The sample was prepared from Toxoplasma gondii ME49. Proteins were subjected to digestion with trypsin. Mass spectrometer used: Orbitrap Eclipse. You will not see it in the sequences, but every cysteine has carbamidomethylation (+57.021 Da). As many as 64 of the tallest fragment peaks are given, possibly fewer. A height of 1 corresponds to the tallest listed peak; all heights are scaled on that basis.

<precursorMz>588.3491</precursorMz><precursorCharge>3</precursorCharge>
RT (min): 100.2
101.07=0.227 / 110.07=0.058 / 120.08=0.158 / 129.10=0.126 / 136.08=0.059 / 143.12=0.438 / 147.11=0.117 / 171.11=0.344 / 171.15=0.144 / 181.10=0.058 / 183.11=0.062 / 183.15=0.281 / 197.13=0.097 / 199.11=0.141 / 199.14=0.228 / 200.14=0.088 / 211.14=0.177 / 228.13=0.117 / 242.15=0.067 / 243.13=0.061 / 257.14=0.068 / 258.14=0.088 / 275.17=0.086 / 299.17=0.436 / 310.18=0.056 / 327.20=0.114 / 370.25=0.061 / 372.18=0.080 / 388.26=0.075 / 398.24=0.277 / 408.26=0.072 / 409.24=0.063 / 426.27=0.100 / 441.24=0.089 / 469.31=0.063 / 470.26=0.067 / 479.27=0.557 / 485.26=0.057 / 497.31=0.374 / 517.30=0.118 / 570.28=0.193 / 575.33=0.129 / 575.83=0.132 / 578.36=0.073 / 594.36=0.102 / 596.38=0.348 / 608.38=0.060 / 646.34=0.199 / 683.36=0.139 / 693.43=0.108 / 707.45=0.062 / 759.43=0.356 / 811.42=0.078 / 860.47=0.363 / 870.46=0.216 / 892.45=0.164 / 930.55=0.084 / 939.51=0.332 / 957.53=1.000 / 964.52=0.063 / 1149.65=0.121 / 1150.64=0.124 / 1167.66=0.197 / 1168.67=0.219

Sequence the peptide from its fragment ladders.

For precursor m/z 588.3491 and charge 3+: neutral mass 1762.025 Da.

From the C-terminus, the y series, with water plus one proton (19.018) as its origin:
y1 147.11: +128.09 = K
y2 275.17: +128.06 = Q
y3 388.26: +113.09 = L/I
y4 517.30: +129.04 = E
y5 646.34: +129.04 = E
y6 759.43: +113.09 = L/I
y7 860.47: +101.04 = T
y8 957.53: +97.06 = P
y10 1167.66: +210.13 = a gap (could be L/I + P, in either order)
Beyond the last y ion, up to the whole peptide (MH+): 595.37 = a gap, left open

b-ion series, N-terminus onward, starting at 1.007 (a proton):
b2 171.11: +170.10 = a gap (could be A + V, or G + L/I, in either order)
b3 299.17: +128.06 = Q
b4 398.24: +99.07 = V
b5 497.31: +99.07 = V
b6 596.38: +99.07 = V
b7 693.43: +97.05 = P

The complement of y 957.53 lies 113.08 from b 693.43: L/I

These singly charged ions give only part of the sequence: [170.10]QVVVPLPTLEELQK. L = Leu or Ile.

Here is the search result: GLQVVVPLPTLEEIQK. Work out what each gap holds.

- GL: calculated 170.106, observed 170.10
The whole peptide comes to 1762.024 Da, against 1762.025 measured.

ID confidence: near certain
Annotation:
ion	m/z
y8	957.53
y8^2+	479.27
a2	143.12
b3	299.17
b5	497.31
y7	860.47
y6	759.43
b6	596.38
b2	171.11
y8-H2O	939.51
PL-CO internal	183.15
b4	398.24
VV internal	199.14
immonium Q	101.07
y10 iso1	1168.67
y5	646.34
y10	1167.66
PTLEE internal	570.28
PL internal	211.14
VV-CO internal	171.15
PT internal	199.11
PTLEEI internal	683.36
y10-H2O^2+ iso1	575.83
y10-H2O^2+	575.33
y1-H2O	129.10
y10-NH3	1150.64
y10-H2O	1149.65
y4	517.30
y1	147.11
QV internal	228.13
QVV internal	327.20
b7	693.43
QVVV internal	426.27
VP internal	197.13
PTLE internal	441.24
QV-CO internal	200.14
y2-NH3	258.14
y2	275.17
LEE internal	372.18
y3	388.26
b6-H2O	578.36
LQ internal	242.15
y8-H2O^2+	470.26
PLPT internal	409.24
a5	469.31
LE internal	243.13
PT-H2O internal	181.10
LEEI internal	485.26